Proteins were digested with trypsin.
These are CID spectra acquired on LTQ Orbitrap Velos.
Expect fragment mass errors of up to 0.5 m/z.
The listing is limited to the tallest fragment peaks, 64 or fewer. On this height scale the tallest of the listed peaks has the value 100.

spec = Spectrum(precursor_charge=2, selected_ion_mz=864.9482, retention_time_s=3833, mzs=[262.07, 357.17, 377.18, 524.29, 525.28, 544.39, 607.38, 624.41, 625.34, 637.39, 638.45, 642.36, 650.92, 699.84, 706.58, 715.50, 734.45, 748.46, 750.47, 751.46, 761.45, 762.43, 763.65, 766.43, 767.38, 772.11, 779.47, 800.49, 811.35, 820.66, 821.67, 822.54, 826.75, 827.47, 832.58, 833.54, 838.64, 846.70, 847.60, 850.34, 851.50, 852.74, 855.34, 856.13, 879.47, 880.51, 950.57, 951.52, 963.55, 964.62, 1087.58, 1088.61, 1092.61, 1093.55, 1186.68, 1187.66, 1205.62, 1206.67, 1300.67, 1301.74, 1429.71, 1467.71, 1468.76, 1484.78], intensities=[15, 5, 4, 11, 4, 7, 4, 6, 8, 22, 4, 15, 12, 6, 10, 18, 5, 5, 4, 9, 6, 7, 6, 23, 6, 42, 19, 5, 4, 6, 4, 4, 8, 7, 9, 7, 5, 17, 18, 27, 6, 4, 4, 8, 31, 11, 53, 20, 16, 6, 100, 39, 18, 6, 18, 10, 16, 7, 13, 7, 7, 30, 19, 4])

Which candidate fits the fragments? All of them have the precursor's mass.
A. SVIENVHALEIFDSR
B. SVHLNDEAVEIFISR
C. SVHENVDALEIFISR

Option: A; peptide: SVIENVHALEIFDSR. Per candidate, the matched b and y ions number 24 for A, 5 for B and 7 for C.

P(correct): 99%
Assignments: 262.07 = y2, 377.18 = y3, 524.29 = y4, 544.39 = y9^2, 624.41 = b6-H2O, 625.34 = b6-NH3, 637.39 = y5, 638.45 = y5 iso1, 642.36 = b6, 650.92 = y11^2, 706.58 = y12-H2O^2, 715.50 = y12^2, 734.45 = b13^2, 748.46 = y6-H2O, 751.46 = a7, 761.45 = b7-H2O, 762.43 = b7-NH3, 766.43 = y6, 767.38 = y6 iso1, 772.11 = y13^2, 779.47 = b7, 822.54 = a8, 832.58 = b8-H2O, 850.34 = b8, 851.50 = b8 iso1, 856.13 = precursor-H2O^2, 879.47 = y7, 880.51 = y7 iso1, 950.57 = y8, 951.52 = y8 iso1, 963.55 = b9, 964.62 = b9 iso1, 1087.58 = y9, 1088.61 = y9 iso1, 1092.61 = b10, 1093.55 = b10 iso1, 1186.68 = y10, 1205.62 = b11, 1206.67 = b11 iso1, 1300.67 = y11, 1301.74 = y11 iso1, 1429.71 = y12, 1467.71 = b13, 1468.76 = b13 iso1